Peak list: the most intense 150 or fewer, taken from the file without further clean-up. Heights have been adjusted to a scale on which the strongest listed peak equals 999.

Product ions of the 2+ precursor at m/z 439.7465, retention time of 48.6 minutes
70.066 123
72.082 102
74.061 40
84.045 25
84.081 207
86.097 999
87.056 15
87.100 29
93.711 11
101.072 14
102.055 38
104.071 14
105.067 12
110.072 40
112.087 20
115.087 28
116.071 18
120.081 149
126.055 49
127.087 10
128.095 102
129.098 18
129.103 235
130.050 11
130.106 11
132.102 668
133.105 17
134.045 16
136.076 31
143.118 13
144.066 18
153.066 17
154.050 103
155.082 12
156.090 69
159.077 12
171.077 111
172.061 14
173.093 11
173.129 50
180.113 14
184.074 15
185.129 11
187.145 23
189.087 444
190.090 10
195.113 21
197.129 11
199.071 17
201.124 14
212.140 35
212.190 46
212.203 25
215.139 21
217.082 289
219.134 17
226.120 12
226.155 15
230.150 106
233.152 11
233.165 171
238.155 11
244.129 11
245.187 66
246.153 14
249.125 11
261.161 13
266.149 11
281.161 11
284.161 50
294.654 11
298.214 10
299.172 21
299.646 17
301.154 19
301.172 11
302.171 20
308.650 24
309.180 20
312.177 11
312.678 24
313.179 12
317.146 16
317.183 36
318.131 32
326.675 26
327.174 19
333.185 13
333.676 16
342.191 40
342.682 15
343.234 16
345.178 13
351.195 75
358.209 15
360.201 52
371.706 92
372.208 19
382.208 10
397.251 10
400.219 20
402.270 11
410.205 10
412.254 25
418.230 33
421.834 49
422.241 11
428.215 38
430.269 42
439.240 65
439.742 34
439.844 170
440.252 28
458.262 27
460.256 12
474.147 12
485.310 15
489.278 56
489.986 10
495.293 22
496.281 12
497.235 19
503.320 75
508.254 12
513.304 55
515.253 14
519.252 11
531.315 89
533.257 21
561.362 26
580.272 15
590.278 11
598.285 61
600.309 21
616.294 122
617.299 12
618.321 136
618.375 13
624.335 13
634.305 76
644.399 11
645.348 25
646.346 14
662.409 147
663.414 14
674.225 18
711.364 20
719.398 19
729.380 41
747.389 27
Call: SETKSTLL, high, 90%
Mods: none
Elemental formula: C37H67N9O15
Error: +3.2 ppm
Share of listed intensity explained: 51%
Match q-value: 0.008
Protein's organism: Homo sapiens
Measured neutral mass: 877.478 Da
Ion assignments: 74.061 is Imm-T; 84.045 is Imm-E-H2O; 84.081 is Imm-K-NH3; 86.097 is Imm-L/I; 87.100 is Imm-L/I isotope; 102.055 is Imm-E; 132.102 is y1; 133.105 is y1 isotope; 187.145 is int TL-CO; 189.087 is a2; 190.090 is a2 isotope; 197.129 is int TL-H2O; 199.071 is b2-H2O; 212.140 is int TK-H2O; 215.139 is int TL; 217.082 is b2; 230.150 is int TK; 245.187 is y2; 284.161 is int STL-H2O; 299.172 is int TKS-H2O; 302.171 is int STL; 308.650 is b6-H2O++; 317.183 is int TKS; 318.131 is b3; 418.230 is int TKST; 428.215 is b4-H2O; 430.269 is int KSTL; 533.257 is b5; 561.362 is y5; 616.294 is b6-H2O; 617.299 is b6-H2O isotope; 634.305 is b6; 644.399 is y6-H2O; 662.409 is y6; 663.414 is y6 isotope; 719.398 is a7; 729.380 is b7-H2O; 747.389 is b7

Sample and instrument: The sample was prepared from Homo sapiens. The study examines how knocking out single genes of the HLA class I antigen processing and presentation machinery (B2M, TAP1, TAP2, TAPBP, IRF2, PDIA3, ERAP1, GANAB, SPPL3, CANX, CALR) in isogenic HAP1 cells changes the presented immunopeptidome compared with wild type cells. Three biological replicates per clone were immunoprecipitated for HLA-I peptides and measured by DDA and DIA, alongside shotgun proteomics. Conditions of this sample: strain: HAP1; material: cultured cells; extract: HLA class I immunopeptides (W6/32 immunoprecipitation). The peptides were not produced by a protease digestion step. Instrument used: Q Exactive HF. Fragmentation used: HCD.